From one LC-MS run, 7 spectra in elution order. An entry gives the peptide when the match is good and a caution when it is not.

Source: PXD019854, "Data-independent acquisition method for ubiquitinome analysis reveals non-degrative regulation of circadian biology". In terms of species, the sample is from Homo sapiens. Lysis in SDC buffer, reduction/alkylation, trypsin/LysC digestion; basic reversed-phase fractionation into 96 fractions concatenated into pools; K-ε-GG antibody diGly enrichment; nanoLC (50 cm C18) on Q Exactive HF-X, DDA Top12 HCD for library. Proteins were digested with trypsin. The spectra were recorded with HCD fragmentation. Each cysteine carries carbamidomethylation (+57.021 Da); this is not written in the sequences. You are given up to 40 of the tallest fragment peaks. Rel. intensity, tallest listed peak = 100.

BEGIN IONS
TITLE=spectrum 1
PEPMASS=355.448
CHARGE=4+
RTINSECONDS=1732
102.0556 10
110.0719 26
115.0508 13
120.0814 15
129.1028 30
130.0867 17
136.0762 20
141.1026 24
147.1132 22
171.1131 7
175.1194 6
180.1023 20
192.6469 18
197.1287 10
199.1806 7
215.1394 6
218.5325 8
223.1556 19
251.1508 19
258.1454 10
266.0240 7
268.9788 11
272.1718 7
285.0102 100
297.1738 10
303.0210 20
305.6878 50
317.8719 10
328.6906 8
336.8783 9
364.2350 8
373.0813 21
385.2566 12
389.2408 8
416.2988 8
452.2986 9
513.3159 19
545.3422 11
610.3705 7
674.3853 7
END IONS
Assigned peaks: Imm-E = 102.06, y1-H2O+ = 129.10, y1-NH3+ = 130.09, y1+ = 147.11, b2-CH4SO+ = 197.13, y5-H2O++ = 328.69, y3+ = 416.30, y4+ = 545.34, y5+ = 674.39
First choice: LM[+15.9949]K[+114.0429]ELEEIRK - good, 90%
Residues whose order the peaks leave open: L1-L5, I8-R9

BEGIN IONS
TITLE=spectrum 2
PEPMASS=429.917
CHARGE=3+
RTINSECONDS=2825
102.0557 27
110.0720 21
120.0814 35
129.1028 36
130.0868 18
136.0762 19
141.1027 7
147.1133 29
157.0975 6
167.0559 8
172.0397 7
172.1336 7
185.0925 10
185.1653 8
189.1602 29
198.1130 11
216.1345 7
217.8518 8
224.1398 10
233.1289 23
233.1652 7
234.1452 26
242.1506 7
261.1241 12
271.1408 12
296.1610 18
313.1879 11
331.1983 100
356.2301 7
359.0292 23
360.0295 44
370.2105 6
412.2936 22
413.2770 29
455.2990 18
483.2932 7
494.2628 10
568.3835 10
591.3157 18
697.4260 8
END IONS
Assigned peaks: Imm-E = 102.06, y1-H2O+ = 129.10, y1-NH3+ = 130.09, Imm-Y = 136.08, y1+ = 147.11, y3-H2O++ = 157.10, internal PS = 185.09, y2-H2O+ = 216.13, internal PY-CO = 233.13, y2+ = 234.15, internal PY = 261.12, y5++ = 296.16, y3-H2O+ = 313.19, y3+ = 331.20, b2+ = 356.23, b3+ = 455.30, y4+ = 494.26, b4+ = 568.38, y5+ = 591.32, b5+ = 697.43
First choice: LK[+114.0429]VLEPYPSK - firm, 99%
Protein match: Leucine--tRNA ligase, cytoplasmic (LARS1, Q9P2J5)
Location: 269-278
Residues whose order the peaks leave open: L1-K2

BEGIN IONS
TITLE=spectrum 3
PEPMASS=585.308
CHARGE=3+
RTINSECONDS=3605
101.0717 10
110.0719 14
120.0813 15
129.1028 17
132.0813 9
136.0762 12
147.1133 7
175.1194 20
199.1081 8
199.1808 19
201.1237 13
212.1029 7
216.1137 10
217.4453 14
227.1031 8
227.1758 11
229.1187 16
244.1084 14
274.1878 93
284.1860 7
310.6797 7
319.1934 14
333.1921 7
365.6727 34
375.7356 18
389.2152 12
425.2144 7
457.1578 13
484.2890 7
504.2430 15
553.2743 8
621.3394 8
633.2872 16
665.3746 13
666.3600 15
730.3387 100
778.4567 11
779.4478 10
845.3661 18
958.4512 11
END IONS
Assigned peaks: a1+ = 101.07, y1+ = 175.12, internal PE-CO = 199.11, internal LL-CO = 199.18, internal ID-CO = 201.12, internal PE = 227.10, internal LL = 227.18, internal ID = 229.12, y4-NH3++ = 244.11, y2+ = 274.19, b5-H2O++ = 333.19, y6++ = 365.67, y3+ = 389.22, b3-NH3+ = 425.21, internal DPED = 457.16, internal K[+114.0429]QL = 484.29, y4+ = 504.24, b4-NH3+ = 553.27, y5+ = 633.29, b5-H2O+ = 665.37, b5-NH3+ = 666.36, y6+ = 730.34, b6-H2O+ = 778.46, b6-NH3+ = 779.45, y7+ = 845.37, y8+ = 958.45
First choice: QAK[+114.0429]QLLIDPEDDVR - firm, 99%
Protein match: Cadherin-2 (CDH2, P19022)
Location: 754-767
Residues whose order the peaks leave open: Q1-L6

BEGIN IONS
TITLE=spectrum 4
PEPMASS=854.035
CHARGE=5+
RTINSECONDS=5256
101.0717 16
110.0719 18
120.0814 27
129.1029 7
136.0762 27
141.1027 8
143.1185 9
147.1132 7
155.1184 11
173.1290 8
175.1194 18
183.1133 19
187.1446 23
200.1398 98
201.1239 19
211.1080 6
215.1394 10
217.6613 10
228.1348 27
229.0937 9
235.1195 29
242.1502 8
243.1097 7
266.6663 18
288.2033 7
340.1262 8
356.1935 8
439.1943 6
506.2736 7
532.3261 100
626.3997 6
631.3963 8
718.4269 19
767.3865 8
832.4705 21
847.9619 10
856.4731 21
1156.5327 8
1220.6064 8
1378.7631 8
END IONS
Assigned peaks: Imm-Q = 101.07, Imm-H = 110.07, Imm-F = 120.08, Imm-Y = 136.08, internal VT-CO = 173.13, y1+ = 175.12, internal VT-H2O = 183.11, a2+ = 200.14, internal VT = 201.12, b2-NH3+ = 211.11, b2+ = 228.13, internal NN = 229.09, internal PH = 235.12, internal IQ = 242.15, internal QN = 243.11, y4++ = 266.67, y2+ = 288.20, b3+ = 356.19, internal PHVTA = 506.27, y4+ = 532.33, y5+ = 631.40, y6+ = 718.43, y7+ = 832.47, y15-NH3++ = 847.96, y15++ = 856.47, y12+ = 1378.76
First choice: NIQNNVSCYLEGK[+114.0429]QIHGEQLDPHVTAFNLNSVPFIR - good, 90%
Protein match: Oncostatin-M-specific receptor subunit beta (OSMR, Q99650)
Location: 172-207
Residues whose order the peaks leave open: N1-I2, N4-D21, P22-V24, T25-L29, P33-F34

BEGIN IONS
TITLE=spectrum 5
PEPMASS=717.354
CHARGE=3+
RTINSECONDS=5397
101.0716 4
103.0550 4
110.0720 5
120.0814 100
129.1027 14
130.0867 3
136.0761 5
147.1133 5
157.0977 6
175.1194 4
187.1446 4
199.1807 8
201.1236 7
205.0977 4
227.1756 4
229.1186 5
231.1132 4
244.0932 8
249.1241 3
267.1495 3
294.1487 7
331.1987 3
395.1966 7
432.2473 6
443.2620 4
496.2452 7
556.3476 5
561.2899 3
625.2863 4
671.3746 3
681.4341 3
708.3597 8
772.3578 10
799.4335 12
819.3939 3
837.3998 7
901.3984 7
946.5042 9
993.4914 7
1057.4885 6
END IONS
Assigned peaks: Imm-Q = 101.07, Imm-F = 120.08, y1-H2O+ = 129.10, y1-NH3+ = 130.09, y1+ = 147.11, internal GV = 157.10, internal LI-CO = 199.18, internal SL = 201.12, internal FG = 205.10, internal LI = 227.18, internal ID = 229.12, internal DQ = 244.09, y2+ = 294.15, y3-CH4SO+ = 331.20, y3+ = 395.20, y4-CH4SO+ = 432.25, b3+ = 443.26, y4+ = 496.25, b4+ = 556.35, y5-CH4SO+ = 561.29, y5+ = 625.29, b5+ = 671.37, y6-CH4SO+ = 708.36, y6+ = 772.36, b6+ = 799.43, b13-NH3++ = 819.39, y7-CH4SO+ = 837.40, y7+ = 901.40, b7+ = 946.50, y9-CH4SO+ = 993.49, y9+ = 1057.49
First choice: K[+114.0429]SLIDQFFGVEFETTM[+15.9949]K - firm, 99%
Protein match: Ubiquitin carboxyl-terminal hydrolase 14 (USP14, P54578)
Location: 240-256
Residues whose order the peaks leave open: K1-L3, G9-V10

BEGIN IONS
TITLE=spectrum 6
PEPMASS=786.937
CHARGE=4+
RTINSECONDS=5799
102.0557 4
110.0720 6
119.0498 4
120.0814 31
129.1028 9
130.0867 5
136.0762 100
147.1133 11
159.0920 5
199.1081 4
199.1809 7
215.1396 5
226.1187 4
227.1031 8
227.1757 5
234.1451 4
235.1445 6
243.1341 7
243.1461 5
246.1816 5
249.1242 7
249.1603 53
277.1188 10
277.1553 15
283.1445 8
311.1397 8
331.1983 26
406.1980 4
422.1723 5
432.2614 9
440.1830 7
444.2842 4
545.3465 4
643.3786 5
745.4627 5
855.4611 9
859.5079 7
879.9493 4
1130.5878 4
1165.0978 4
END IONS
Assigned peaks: Imm-E = 102.06, Imm-F = 120.08, y1-H2O+ = 129.10, y1-NH3+ = 130.09, Imm-Y = 136.08, y1+ = 147.11, Imm-W = 159.09, internal PE-CO = 199.11, a2+ = 199.18, internal LE-CO = 215.14, internal PE = 227.10, b2+ = 227.18, internal LE = 243.13, y2+ = 246.18, internal EF-CO = 249.12, internal EF = 277.12, internal FY-CO = 283.14, internal FY = 311.14, internal EFY-H2O = 422.17, y3+ = 432.26, internal EFY = 440.18, y4+ = 545.35, y6+ = 745.46, y7+ = 859.51
First choice: ILNK[+114.0429]PVGLKDLESIDPEFYNSLIWVK - tentative, 55% or ILNKPVGLK[+114.0429]DLESIDPEFYNSLIWVK - speculative, 35%
The site of the modification is ambiguous.
Protein match: E3 ubiquitin-protein ligase Itchy homolog (ITCH, Q96J02)
Location: 667-692

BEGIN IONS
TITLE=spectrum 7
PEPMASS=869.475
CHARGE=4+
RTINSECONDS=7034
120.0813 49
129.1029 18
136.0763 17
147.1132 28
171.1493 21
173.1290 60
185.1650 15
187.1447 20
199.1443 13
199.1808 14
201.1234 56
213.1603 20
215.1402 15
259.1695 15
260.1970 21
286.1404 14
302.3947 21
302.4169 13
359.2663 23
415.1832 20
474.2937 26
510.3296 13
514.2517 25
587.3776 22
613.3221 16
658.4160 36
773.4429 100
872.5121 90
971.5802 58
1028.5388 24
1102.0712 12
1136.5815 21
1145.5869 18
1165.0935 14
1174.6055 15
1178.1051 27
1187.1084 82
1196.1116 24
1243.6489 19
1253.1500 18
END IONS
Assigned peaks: Imm-F = 120.08, y1-H2O+ = 129.10, y1+ = 147.11, internal VV-CO = 171.15, a2+ = 173.13, internal IV-CO = 185.17, internal LT-CO = 187.14, internal VV = 199.14, b2+ = 201.12, internal IV = 213.16, internal LT = 215.14, y2+ = 260.20, internal VDA = 286.14, y3+ = 359.27, internal DAID = 415.18, y4+ = 474.29, b5-H2O+ = 510.33, y5+ = 587.38, y6+ = 658.42, y7+ = 773.44, y8+ = 872.51, y9+ = 971.58, b17++ = 1028.54, b18++ = 1102.07, b19-H2O++ = 1136.58, b19++ = 1145.59, b20-H2O++ = 1187.11, b20++ = 1196.11, b21-H2O++ = 1243.65
First choice: SLLTLLWHCSLDALREFFSTIVVDAIDVLK - good, 90%
Protein match: DNA-dependent protein kinase catalytic subunit (PRKDC, P78527)
Location: 1823-1852
Residues whose order the peaks leave open: S1-L2, L3-F17